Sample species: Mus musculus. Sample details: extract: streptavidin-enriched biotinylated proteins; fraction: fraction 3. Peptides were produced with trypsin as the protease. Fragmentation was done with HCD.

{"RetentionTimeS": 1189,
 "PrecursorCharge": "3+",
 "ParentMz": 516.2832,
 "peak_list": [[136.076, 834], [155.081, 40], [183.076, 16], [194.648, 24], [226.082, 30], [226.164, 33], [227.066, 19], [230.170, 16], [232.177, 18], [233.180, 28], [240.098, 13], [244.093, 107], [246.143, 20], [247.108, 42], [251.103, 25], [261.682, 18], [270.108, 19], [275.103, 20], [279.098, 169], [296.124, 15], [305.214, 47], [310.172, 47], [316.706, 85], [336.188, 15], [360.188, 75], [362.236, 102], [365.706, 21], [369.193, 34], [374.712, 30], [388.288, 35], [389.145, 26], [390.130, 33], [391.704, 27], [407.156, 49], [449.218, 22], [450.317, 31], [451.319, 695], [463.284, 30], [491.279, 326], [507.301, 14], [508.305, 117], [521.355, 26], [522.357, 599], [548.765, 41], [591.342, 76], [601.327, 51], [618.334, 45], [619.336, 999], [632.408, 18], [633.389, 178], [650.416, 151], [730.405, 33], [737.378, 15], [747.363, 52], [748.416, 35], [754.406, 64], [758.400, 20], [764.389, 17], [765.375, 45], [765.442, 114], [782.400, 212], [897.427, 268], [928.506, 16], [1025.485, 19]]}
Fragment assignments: 451.319 y1+; 226.164 y1++; 522.357 y2+; 261.682 y2++; 650.416 y3+; 765.442 y4+; 928.506 y5+; 310.172 y5+++; 362.236 b1+; 491.279 b2+; 619.336 b3+; 782.400 b4+; 897.427 b5+; 1025.485 b6+; 632.408 y3-H2O+; 633.389 y3-NH3+; 748.416 y4-NH3+; 374.712 y4-NH3++; 601.327 b3-H2O+; 764.389 b4-H2O+; 765.375 b4-NH3+; 463.284 a2+; 591.342 a3+; 754.406 a4+; 244.093 internal-DQ; 251.103 internal-YD-CO; 279.098 internal-YD; 407.156 internal-QYD; 136.076 Imm-Y; 305.214 whole tag
Candidate peptides:
1) [+304.2071]-GEQYDQAK[+304.2071] (confidence 99%)
Modifications: a TMTpro tag on the N-terminus and a TMTpro tag on K8
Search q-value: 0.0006
Protein match: CCR4-NOT transcription complex subunit 1 (Cnot1, Q6ZQ08)
Position in protein: 549-556
Species: Mus musculus
Observed mass: 1545.828 Da
Residues whose order the peaks leave open: none